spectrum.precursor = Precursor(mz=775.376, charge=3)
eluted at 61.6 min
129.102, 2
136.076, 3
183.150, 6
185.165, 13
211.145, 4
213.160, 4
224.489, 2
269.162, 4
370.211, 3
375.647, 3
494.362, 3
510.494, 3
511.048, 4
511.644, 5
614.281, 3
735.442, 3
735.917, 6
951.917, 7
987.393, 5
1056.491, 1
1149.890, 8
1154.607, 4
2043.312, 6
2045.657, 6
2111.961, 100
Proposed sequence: IVPLDNLTKDDLDEEEDTHL
Chance of being right: 90%
Alternative assignments: none found
Chemical formula: C99H158N24O40; Theoretical neutral mass: 2323.1067 Da; Share of listed intensity explained: 69%; Backbone bonds with an ion: 5 of 19; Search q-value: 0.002; Protein match: Podocalyxin (PODXL, O00592); Location: 539-558; Neutral mass: 2323.106 Da; Order not shown by the fragments: I1-V2, P3-L12, D13-E15, E16-D17, H19-L20
Interpreted peaks:
183.150	PL-CO internal
185.165	a2
211.145	PL internal
213.160	b2
269.162	y2
370.211	y3
614.281	y5
987.393	y8
1056.491	y18²⁺
2111.961	y18

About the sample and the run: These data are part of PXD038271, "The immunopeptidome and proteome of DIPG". Organism: Homo sapiens. Immunopeptidomics of patient-derived diffuse intrinsic pontine glioma (DIPG) cell lines to find HLA class I-presented peptide targets for immunotherapy. Four HLA-A*02:01-positive cell lines were lysed and HLA complexes captured sequentially, first with the anti-HLA-A2 antibody BB7.2, then with the pan class I antibody W6/32, giving one run per antibody per line. The sample: strain: SU-DIPG38; material: cultured cells; health: diffuse intrinsic pontine glioma; medium: tumor stem medium; extract: HLA-A2 peptide pull-down (BB7.2); method: Q Exactive Plus, nanoLC-MS/MS DDA. Digestion enzyme: none used.